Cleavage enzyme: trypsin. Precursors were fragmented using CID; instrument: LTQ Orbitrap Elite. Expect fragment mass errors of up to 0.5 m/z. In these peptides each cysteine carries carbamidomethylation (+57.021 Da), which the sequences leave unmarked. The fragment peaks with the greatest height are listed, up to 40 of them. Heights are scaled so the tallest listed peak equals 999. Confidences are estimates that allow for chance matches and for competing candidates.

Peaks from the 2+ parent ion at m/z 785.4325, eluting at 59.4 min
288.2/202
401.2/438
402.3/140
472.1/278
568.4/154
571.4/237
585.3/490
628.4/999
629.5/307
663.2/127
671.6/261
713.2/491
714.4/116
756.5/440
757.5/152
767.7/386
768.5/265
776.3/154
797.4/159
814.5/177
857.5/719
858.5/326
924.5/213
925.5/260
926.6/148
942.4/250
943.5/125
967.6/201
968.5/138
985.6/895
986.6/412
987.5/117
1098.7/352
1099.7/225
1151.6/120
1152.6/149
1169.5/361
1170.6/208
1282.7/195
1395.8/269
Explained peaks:
  628.4 y5
  985.6 y8
  857.5 y7
  713.2 b6
  585.3 b5
  756.5 y6
  401.2 y3
  986.6 y8 13C
  1169.5 b10
  1098.7 y9
  858.5 y7 13C
  629.5 y5 13C
  472.1 b4
  1395.8 b12
  671.6 y11²⁺
  925.5 b8-NH3
  942.4 b8
  571.4 y4
  1099.7 y9 13C
  1170.6 b10 13C
  288.2 y2
  967.6 y8-H2O
  1282.7 b11
  814.5 b7
  797.4 b7-NH3
  568.4 b5-NH3
  776.3 precursor-H2O²⁺
  757.5 y6 13C
  1152.6 b10-NH3
  926.6 b8-NH3 13C
  402.3 y3 13C
  943.5 b8 13C
  1151.6 b10-H2O
  714.4 b6 13C
Proposed sequence: DLNELQTQGK[+42.0106]ILR - confident, 99%
Molecular formula: C67H116N20O23
Calculated mass: 1568.8522 Da
Intensity explained: 89%
Observed mass: 1568.850 Da
Order not shown by the fragments: D1-L2, N3-E4